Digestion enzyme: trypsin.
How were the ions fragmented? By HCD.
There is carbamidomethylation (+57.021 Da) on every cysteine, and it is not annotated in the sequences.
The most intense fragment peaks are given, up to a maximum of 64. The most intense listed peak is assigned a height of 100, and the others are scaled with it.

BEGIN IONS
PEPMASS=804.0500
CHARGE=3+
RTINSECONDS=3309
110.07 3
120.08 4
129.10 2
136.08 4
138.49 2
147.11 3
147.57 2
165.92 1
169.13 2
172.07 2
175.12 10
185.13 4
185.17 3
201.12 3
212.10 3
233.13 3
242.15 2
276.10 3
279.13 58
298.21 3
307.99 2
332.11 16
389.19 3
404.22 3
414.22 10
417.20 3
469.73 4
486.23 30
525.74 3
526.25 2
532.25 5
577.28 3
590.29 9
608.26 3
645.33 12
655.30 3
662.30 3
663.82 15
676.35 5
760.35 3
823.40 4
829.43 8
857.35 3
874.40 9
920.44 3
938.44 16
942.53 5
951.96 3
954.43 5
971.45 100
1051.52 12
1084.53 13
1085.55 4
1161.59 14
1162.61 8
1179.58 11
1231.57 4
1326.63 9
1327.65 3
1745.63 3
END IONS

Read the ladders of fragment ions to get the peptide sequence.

Taking the precursor at m/z 804.0500 with its charge of 3+, we get a neutral mass of 2409.128 Da.

Starting from water plus a proton (19.018), the y series reads from the C-terminus:
y1 175.12: +156.10 = R
y? 532.25: +357.13 = residues left unassigned
y? 645.33: +113.08 = L/I
y? 760.35: +115.02 = D
y? 874.40: +114.05 = N
y? 971.45: +97.05 = P
y? 1084.53: +113.08 = L/I
y? 1231.57: +147.04 = M(+15.99)
From the final y ion to the full peptide (MH+): 1178.57 = residues left unassigned

b series, reading in from the N-terminus, initial value a proton (1.007):
b? 414.22: +413.21 = residues left unassigned
b? 577.28: +163.06 = Y
b? 676.35: +99.07 = V
b? 823.40: +147.05 = F
b? 938.44: +115.04 = D
b? 1051.52: +113.08 = L/I
b? 1179.58: +128.06 = Q
b? 1326.63: +147.05 = M(+15.99)

Sequence with mass gaps: [gap 413.21]YVFDLQM[Oxidation]LPNDL[gap 357.13]R. L is written for L/I.

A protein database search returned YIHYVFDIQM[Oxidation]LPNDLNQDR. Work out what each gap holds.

413.21 Da is YIH, whose residues add up to 413.206.
357.13 Da is NQD, whose residues add up to 357.128.
Whole peptide: calculated 2409.142 Da, measured 2409.128.

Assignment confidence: high
Annotated peaks: 971.45: y8; 486.23: y8++; 938.44: b7; 663.82: b10++; 1161.59: b9-H2O; 1084.53: y9; 645.33: y5; 1051.52: b8; 1179.58: b9; 414.22: b3; 175.12: y1; 874.40: y7; 590.29: b9++; 1326.63: b10; 954.43: y8-NH3; 676.35: b5; 532.25: y4; 136.08: immonium Y; 120.08: immonium F; 469.73: b7++; 1231.57: y10; 823.40: b6; 389.19: IQM[Oxidation] internal; 760.35: y6; 276.10: QM[Oxidation] internal; 577.28: b4; 920.44: b7-H2O; 110.07: immonium H; 655.30: b10-NH3++; 212.10: PN internal; 242.15: IQ internal